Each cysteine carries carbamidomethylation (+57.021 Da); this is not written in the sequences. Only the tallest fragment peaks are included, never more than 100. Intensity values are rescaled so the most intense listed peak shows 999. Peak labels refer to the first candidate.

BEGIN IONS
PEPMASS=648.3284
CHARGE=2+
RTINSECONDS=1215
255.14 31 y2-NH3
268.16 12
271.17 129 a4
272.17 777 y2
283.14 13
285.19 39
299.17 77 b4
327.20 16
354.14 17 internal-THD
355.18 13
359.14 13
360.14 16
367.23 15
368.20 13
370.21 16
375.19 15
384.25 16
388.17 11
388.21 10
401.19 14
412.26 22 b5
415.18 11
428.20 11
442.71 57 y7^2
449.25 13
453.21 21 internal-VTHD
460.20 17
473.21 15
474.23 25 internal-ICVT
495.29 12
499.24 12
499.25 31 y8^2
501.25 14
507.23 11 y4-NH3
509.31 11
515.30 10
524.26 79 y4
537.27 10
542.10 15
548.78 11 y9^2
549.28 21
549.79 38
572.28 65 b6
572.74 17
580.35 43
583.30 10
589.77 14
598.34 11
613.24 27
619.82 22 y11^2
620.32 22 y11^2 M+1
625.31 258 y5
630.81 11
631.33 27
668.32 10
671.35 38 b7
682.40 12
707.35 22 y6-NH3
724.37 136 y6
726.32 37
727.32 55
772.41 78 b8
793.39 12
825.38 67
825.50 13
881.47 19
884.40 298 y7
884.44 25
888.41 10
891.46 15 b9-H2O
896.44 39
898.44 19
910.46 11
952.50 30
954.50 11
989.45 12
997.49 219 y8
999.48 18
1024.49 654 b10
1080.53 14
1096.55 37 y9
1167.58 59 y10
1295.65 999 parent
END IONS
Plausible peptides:
  GAAVICVTHDPR	secure
Elemental formula: C54H90N18O17S
Theoretical neutral mass: 1294.6452 Da
Intensity explained: 81%
Bonds covered: 9 of 11
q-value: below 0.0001
Protein: ABC transporter ATP-binding protein (CCNA_02173, A0A0H3C9Q6)
Residues: 205-216
Species: Caulobacter vibrioides

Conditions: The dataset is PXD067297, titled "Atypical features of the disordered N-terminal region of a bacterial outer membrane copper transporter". This one is from Caulobacter vibrioides NA1000. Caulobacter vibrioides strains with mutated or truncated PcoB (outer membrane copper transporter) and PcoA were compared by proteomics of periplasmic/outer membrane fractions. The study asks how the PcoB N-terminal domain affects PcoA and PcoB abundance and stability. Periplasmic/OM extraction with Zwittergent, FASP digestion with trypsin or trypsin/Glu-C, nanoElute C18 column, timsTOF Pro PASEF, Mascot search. The sample: strain: NA1000; medium: PYE. Digestion of the proteins employed trypsin. Recorded on timsTOF Pro.